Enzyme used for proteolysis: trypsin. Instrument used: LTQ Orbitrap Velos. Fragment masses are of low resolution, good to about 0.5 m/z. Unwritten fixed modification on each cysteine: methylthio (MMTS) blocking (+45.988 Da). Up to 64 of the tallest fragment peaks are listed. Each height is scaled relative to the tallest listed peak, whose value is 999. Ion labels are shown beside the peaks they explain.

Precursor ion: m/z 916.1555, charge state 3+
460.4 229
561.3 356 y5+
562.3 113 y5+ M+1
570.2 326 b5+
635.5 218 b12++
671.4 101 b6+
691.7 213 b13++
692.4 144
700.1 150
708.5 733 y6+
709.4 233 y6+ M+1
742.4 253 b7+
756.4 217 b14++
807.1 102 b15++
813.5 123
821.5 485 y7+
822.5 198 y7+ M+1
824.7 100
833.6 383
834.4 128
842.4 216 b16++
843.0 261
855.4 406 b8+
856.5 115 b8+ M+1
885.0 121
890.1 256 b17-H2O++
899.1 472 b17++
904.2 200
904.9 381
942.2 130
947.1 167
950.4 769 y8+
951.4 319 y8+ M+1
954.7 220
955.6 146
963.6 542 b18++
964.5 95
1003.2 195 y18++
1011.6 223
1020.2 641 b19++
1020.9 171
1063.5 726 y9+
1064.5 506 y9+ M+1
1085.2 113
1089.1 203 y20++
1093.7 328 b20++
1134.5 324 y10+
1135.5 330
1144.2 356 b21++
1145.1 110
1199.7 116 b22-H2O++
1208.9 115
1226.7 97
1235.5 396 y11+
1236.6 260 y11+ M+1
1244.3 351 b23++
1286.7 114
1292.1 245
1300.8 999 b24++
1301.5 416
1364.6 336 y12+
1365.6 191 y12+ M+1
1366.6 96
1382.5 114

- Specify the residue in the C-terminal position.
  K, lysine.

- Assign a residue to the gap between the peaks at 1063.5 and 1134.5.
  The gap equals 71.0 and corresponds to alanine (A), which has a residue mass of 71.0.

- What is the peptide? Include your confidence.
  {"KQEAITALGENNIETAIELFTEAIK": 0.99}

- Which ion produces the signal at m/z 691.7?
  The peak at m/z 691.7 belongs to b13++, i.e. the first 13 residues (KQEAITALGENNI), charge 2+.

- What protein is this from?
  STI1 domain-containing protein (BEMITA_LOCUS6957, A0A9P0ABE8), residues 115 to 139.

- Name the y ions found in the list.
  y5, y6, y7, y8, y9, y10, y11, y12, y18 and y20.

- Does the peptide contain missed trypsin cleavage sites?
  missed=1; after K1.